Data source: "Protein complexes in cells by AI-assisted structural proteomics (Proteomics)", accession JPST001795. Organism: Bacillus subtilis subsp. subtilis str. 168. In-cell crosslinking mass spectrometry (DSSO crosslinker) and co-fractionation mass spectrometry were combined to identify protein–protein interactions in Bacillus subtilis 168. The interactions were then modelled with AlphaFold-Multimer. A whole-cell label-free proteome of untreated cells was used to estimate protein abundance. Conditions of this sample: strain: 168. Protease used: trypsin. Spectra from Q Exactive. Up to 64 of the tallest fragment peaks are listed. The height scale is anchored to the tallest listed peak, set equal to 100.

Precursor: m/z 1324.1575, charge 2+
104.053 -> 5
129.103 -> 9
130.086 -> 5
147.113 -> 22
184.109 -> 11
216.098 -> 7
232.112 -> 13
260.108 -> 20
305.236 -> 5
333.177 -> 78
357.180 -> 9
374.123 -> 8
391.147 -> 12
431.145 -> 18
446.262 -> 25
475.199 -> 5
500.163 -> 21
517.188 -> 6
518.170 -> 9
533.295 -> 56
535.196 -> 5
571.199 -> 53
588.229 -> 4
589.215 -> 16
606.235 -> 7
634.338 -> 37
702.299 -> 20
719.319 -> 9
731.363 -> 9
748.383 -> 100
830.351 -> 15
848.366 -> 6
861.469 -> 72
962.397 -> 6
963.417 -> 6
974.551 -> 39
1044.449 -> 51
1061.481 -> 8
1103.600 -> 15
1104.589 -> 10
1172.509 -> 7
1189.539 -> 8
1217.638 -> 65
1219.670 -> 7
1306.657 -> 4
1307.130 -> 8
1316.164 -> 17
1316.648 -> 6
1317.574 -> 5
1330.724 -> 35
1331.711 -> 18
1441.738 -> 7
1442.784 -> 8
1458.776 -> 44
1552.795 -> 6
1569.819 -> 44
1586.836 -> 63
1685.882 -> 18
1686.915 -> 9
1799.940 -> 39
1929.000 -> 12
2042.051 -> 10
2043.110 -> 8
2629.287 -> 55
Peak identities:
147.11  y1 +K
333.18  y3 +GE
446.26  y4 +I
533.30  y5 +S
634.34  y6 +T
748.38  y7 +N
861.47  y8 +I
974.55  y9 +I
1103.60  y10 +E
1217.64  y11 +N
1330.72  y12 +L
1458.78  y13 +Q
1586.84  y14 +Q
1685.88  y15 +V
1799.94  y16 +N
1929.00  y17 +E
2042.05  y18 +L
260.11  b2 +QM
391.15  b3 +M
535.20  b5 +GS
606.24  b6 +A
719.32  b7 +L
848.37  b8 +E
962.40  b9 +N
1061.48  b10 +V
1189.54  b11 +Q
1317.57  b12 +Q
129.10  y1-H2O
130.09  y1-NH3
731.36  y7-NH3
1441.74  y13-NH3
1569.82  y14-NH3
374.12  b3-NH3
431.15  b4-NH3
517.19  b5-H2O
518.17  b5-NH3
588.23  b6-H2O
589.22  b6-NH3
702.30  b7-NH3
830.35  b8-H2O
1044.45  b10-NH3
1172.51  b11-NH3
232.11  a2
216.10  int NT
357.18  int LEN
104.05  M immonium
Best match: QMMGSALENVQQLNEIINTSIGEK - 99%
Elemental formula: C110H187N31O40S2
Theoretical neutral mass: 2646.2993 Da
Mass error: +0.4 ppm
Explained intensity: 81%
Bond coverage: 20 of 23
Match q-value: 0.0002
Protein match: Methyl-accepting chemotaxis protein McpA (mcpA, P39214)
Position in protein: 47-70
Species: Bacillus subtilis
Residues the ladder does not order: Q1-M2, G4-S5, G22-E23